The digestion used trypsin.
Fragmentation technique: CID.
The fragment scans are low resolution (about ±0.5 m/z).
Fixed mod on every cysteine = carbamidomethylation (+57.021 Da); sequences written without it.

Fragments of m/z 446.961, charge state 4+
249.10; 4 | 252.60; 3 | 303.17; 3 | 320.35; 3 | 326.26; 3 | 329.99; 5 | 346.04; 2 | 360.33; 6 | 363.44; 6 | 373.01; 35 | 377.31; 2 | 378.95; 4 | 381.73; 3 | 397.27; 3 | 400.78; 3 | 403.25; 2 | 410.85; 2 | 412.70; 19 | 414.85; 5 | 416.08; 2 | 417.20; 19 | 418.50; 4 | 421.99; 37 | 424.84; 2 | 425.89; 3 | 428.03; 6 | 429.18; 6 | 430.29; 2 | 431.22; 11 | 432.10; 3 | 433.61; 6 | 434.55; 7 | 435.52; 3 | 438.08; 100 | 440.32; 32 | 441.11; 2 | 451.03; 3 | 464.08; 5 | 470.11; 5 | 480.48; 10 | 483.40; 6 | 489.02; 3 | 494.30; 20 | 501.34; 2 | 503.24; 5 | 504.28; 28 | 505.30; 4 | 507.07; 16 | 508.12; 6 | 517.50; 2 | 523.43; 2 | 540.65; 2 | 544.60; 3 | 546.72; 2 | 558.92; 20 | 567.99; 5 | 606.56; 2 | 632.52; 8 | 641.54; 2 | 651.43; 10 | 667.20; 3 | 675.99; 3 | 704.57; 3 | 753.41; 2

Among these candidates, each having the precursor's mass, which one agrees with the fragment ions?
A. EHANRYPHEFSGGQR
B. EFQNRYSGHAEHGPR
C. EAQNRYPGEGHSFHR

EHANRYPHEFSGGQR, candidate A. Looking at matched b and y ions, we get 17 for A, 5 for B and 6 for C.

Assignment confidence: 99%
Peak labels: 303.17: y2 | 360.33: y3 | 417.20: y4 | 494.30: b8-H2O²⁺ | 504.28: y5 | 505.30: y5+i | 507.07: y13³⁺ | 558.92: b9-H2O²⁺ | 651.43: y6